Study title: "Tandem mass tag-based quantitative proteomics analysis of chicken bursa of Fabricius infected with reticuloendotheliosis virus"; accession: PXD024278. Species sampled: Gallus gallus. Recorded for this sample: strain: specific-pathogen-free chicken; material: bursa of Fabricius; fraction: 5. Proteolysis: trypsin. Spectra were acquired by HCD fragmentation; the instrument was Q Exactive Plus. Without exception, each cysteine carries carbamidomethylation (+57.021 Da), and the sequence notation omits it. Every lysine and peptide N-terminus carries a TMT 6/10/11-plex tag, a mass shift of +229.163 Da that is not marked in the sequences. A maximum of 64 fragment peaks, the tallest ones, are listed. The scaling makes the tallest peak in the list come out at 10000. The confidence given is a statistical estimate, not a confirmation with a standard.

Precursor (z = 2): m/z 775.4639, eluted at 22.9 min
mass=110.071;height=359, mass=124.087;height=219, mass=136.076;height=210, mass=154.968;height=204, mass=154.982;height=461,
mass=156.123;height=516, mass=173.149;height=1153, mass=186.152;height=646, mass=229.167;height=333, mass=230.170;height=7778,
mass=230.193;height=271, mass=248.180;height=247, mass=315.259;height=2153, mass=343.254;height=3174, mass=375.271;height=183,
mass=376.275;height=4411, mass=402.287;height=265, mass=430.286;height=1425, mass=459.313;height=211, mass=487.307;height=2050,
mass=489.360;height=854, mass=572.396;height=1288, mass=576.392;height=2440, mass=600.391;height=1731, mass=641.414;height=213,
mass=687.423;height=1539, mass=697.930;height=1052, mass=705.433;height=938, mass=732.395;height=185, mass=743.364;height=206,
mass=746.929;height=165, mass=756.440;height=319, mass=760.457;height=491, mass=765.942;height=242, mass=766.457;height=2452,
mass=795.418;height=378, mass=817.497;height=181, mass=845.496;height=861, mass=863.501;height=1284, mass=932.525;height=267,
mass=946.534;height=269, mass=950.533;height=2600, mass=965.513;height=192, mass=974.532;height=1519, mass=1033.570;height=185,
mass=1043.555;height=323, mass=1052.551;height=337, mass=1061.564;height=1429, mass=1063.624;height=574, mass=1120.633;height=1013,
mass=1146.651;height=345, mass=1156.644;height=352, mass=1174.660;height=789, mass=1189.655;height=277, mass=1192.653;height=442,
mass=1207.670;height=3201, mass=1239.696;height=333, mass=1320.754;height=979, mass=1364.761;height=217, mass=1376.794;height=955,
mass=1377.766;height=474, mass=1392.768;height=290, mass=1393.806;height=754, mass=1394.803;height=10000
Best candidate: LSGISSAESLK
Assignment confidence: high
Modified residues: only the fixed ones | Formula: C62[13C]8H122N14[15N]2O22 | Monoisotopic mass: 1548.9129 Da | Explained intensity: 68% | Backbone bonds with an ion: 9 of 10 | Measured neutral mass: 1548.913 Da | Specificity: one end was not made by the enzyme
Interpreted peaks: 230.170: tag ion | 315.259: a(1) | 343.254: b(1) | 376.275: y(1) | 402.287: a(2) | 430.286: b(2) | 459.313: a(3) | 487.307: b(3) | 489.360: y(2) | 572.396: a(4) | 576.392: y(3) | 600.391: b(4) | 687.423: b(5) | 705.433: y(4) | 756.440: b(6)-H2O | 766.457: precursor-H2O 2+ | 817.497: a(7) | 845.496: b(7) | 863.501: y(6) | 932.525: y(7)-H2O | 946.534: a(8) | 950.533: y(7) | 974.532: b(8) | 1033.570: a(9) | 1043.555: b(9)-H2O | 1061.564: b(9) | 1063.624: y(8) | 1120.633: y(9) | 1146.651: a(10) | 1156.644: b(10)-H2O | 1174.660: b(10) | 1189.655: y(10)-H2O | 1207.670: y(10)